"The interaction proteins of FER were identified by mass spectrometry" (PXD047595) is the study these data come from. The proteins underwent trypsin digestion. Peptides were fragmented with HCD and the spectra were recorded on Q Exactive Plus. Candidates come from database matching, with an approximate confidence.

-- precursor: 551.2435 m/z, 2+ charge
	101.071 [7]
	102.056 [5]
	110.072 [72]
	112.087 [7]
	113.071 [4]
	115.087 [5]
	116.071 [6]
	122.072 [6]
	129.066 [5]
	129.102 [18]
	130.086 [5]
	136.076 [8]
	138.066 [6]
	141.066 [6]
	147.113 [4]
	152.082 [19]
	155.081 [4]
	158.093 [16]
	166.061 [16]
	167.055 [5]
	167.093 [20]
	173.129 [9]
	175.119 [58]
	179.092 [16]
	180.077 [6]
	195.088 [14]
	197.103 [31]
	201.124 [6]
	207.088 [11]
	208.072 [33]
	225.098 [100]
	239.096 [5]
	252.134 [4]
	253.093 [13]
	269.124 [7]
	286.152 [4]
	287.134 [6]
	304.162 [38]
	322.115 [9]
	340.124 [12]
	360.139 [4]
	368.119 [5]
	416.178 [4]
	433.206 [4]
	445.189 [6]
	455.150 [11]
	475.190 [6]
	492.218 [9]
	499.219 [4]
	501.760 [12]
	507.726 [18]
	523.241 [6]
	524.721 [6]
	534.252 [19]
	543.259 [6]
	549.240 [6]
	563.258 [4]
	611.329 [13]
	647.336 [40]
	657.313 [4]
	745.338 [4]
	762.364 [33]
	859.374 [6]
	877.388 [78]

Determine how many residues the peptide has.
A total of 9 residues.

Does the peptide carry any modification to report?
Nope.

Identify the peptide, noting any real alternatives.
1. SHDDITEER: 99%

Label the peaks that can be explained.
- 175.119: y1+
- 304.162: y2+
- 433.206: y3+
- 534.252: y4+
- 647.336: y5+
- 762.364: y6+
- 877.388: y7+
- 507.726: y8++
- 225.098: b2+
- 340.124: b3+
- 455.150: b4+
- 158.093: y1-NH3+
- 286.152: y2-H2O+
- 287.134: y2-NH3+
- 416.178: y3-NH3+
- 745.338: y6-NH3+
- 859.374: y7-H2O+
- 499.219: y8-NH3++
- 207.088: b2-H2O+
- 322.115: b3-H2O+
- 197.103: a2+
- 253.093: internal HD
- 360.139: internal TEE
- 368.119: internal HDD
- 445.189: internal DDIT
- 102.056: imm. E
- 110.072: imm. H
- 112.087: imm. R-NH3